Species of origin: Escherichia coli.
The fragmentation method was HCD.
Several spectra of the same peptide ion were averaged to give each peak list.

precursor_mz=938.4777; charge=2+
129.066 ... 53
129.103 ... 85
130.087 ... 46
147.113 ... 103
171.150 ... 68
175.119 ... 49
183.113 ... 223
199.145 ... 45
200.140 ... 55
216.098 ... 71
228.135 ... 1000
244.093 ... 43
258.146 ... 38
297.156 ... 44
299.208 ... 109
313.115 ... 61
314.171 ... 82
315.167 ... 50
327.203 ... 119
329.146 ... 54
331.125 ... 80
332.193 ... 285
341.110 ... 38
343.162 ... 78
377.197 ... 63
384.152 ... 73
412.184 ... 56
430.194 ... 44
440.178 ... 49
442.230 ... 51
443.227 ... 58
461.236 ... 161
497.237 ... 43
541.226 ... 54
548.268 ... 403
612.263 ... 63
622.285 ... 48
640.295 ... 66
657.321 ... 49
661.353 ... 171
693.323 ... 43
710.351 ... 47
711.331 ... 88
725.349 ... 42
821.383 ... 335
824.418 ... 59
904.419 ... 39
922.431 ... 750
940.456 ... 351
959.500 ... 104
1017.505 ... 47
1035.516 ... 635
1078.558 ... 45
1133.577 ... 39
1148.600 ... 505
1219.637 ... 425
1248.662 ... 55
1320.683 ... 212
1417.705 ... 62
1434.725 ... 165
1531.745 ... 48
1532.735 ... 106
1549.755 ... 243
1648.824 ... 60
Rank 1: GAVVDNTALLTC(cam)LSEGQK
Confidence: high, 99%
Formula: C78H134N22O29S
Theoretical neutral mass: 1874.9408 Da
Bond coverage: 15 of 17
Fragment ions: {"228.135": "b3", "922.431": "y8", "1035.516": "y9", "1148.600": "y10", "1219.637": "y11", "548.268": "y5", "821.383": "y7", "332.193": "y3", "1549.755": "y14", "1320.683": "y12", "661.353": "y6", "1434.725": "y13", "461.236": "y4", "327.203": "b4", "299.208": "a4", "1532.735": "y14-17", "147.113": "y1", "711.331": "b8-17", "129.103": "y1-18", "314.171": "int VVD", "331.125": "int DNT", "216.098": "int NT", "171.150": "int VV-28", "640.295": "b7-17", "1417.705": "y13-17", "313.115": "int DNT-18", "1648.824": "y15", "824.418": "b9-17", "443.227": "y4-18", "200.140": "a3", "329.146": "int VDN", "129.066": "b2", "442.230": "b5", "315.167": "y3-17", "657.321": "b7", "1531.745": "y14-18", "710.351": "b8-18", "1017.505": "y9-18", "130.087": "y1-17", "199.145": "int VV", "430.194": "int VDNT", "904.419": "y8-18", "258.146": "y2-17"}